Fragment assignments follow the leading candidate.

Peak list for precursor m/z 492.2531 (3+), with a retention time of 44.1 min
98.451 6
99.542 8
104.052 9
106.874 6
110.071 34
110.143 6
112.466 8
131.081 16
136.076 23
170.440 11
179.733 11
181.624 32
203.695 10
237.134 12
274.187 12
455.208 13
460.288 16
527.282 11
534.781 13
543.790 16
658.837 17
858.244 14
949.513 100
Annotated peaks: y9 (949.513) | immonium H (110.071) | immonium Y (136.076) | y12^2 (658.837) | y10^2 (543.790) | y4 (460.288) | a2 (131.081) | int SMVH (455.208) | y10-18^2 (534.781) | y2 (274.187) | int VH (237.134) | immonium M (104.052)
Sequence: ASMVHPATGYSVVR [90%]
Molecular formula: C64H103N19O19S
Precursor error: -1.6 ppm
Share of listed intensity explained: 70%
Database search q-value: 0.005
Measured neutral mass: 1473.737 Da
Order not fixed by the main ion series: A1-S2, M3-V4, P6-Y10, S11-V12, V13-R14

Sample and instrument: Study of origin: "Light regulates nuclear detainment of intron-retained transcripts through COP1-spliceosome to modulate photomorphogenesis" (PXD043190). Organism: Arabidopsis thaliana. Proteins were proteolysed with trypsin. Which instrument and fragmentation? Orbitrap Fusion and HCD.